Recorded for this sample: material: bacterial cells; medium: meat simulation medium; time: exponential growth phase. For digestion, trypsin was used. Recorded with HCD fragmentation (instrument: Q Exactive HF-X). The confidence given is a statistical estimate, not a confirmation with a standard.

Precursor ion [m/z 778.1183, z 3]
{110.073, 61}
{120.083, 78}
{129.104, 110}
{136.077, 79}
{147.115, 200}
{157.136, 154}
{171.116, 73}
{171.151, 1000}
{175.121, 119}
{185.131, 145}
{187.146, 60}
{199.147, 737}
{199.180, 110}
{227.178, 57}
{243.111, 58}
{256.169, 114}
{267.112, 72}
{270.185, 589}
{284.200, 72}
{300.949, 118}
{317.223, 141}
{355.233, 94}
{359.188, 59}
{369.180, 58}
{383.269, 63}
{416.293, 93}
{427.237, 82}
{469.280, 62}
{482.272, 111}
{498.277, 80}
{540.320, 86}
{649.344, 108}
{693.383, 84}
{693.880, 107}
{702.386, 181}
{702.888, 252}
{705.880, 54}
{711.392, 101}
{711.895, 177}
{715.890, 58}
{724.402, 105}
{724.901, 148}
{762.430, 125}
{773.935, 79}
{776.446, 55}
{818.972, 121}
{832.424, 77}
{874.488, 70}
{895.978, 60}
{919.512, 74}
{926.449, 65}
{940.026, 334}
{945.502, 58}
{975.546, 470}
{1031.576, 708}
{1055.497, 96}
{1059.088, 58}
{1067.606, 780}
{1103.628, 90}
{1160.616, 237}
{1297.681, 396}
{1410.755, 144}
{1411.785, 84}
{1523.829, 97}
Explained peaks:
175.121,y1 +R
776.446,y6
1031.576,y9 +PSA
1160.616,y10 +E
1297.681,y11 +H
649.344,y11(2+)
1410.755,y12 +I
705.880,y12(2+)
762.430,y13(2+) +L
818.972,y14(2+) +I
940.026,y16(2+) +NQ
975.546,y17(2+) +A
1067.606,y19(2+) +AL
199.147,b2 +VV
270.185,b3 +A
383.269,b4 +L
874.488,y15-17(2+)
1059.088,y19-17(2+)
171.151,a2
157.136,internal AL-28
171.116,internal VA
185.131,internal AL
227.178,internal IL
243.111,internal NQ
256.169,internal ALA
267.112,internal HE
284.200,internal VAL
427.237,internal LANQ
469.280,internal NQIL
110.073,H immonium
120.083,F immonium
Top candidate: VVALANQILIHEPSANQFIVR - 99%
Molecular formula: C106H174N30O29
Calculated mass: 2331.3063 Da
Measured neutral mass: 2331.333 Da